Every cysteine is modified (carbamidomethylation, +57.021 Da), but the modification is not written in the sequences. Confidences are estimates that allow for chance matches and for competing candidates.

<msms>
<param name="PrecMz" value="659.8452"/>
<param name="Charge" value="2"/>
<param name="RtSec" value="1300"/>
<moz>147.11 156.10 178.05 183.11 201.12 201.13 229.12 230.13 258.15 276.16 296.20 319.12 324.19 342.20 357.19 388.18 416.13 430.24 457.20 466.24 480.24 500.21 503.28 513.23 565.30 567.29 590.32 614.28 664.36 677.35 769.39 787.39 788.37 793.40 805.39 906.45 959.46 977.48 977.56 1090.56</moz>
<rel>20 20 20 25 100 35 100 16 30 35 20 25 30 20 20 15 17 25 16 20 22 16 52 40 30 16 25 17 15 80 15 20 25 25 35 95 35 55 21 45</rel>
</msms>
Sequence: EVLATQSSNIEK (prob. 0.99)
Monoisotopic mass: 1317.6776 Da
Precursor error: -1.3 ppm
Bonds covered: 8 of 11
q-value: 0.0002
Order taken from the database: E1-V2, N9-I10, E11-K12
Explained peaks:
201.12  a2
229.12  b2
906.45  y8
677.35  y6
977.48  y9
503.28  y4
1090.56  y10
959.46  y9-H2O
805.39  y7
276.16  y2
258.15  y2-H2O
324.19  b3-H2O
590.32  y5
788.37  y7-NH3
480.24  y9-H2O++
787.39  y7-H2O
342.20  b3
388.18  int. ATQS

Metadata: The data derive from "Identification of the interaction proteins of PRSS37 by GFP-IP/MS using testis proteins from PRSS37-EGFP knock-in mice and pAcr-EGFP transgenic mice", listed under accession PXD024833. Sample organism: Mus musculus. Conditions of this sample: material: testis; genotype: PRSS37-EGFP knock-in heterozygous; extract: anti-GFP immunoprecipitation. Enzyme used for proteolysis: trypsin. Instrument for these spectra: TripleTOF 5600.